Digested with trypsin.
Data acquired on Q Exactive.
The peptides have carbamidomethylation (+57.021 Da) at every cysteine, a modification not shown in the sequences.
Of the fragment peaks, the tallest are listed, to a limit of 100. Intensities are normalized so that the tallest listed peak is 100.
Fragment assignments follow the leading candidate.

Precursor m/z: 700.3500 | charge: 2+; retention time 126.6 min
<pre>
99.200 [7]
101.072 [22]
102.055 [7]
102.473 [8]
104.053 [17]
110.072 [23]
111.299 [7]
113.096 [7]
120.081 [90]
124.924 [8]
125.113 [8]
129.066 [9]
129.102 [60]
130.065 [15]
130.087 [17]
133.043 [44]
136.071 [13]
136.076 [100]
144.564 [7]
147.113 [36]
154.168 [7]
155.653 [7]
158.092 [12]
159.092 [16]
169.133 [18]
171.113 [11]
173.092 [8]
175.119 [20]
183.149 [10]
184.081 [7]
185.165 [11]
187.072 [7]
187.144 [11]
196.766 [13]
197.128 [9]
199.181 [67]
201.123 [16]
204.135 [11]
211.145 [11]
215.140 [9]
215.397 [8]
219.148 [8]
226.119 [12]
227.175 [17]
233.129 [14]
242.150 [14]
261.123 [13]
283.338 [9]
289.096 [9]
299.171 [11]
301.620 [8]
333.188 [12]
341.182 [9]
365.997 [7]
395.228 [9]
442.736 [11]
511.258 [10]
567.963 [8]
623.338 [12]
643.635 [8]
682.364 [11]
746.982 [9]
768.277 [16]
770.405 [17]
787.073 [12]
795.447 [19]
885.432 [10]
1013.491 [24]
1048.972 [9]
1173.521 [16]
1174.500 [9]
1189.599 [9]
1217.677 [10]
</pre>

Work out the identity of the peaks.
120.081: imm. F | 199.181: a2 | 129.102: y1-18 | 133.043: imm. C(cam) | 147.113: y1 | 1013.491: y9 | 227.175: b2 | 770.405: y6 | 130.087: y1-17 | 1173.521: y10 | 623.338: y5 | 885.432: y7 | 289.096: int CGA | 395.228: y3

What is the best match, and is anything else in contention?
LLCGADFLDTFK (confidence 99%)

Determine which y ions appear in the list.
y1, y3, y5, y6, y7, y9 and y10.

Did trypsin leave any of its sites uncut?
Zero missed sites.

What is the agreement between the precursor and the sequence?
The calculated m/z is 700.3499, so the error is +0.1 ppm.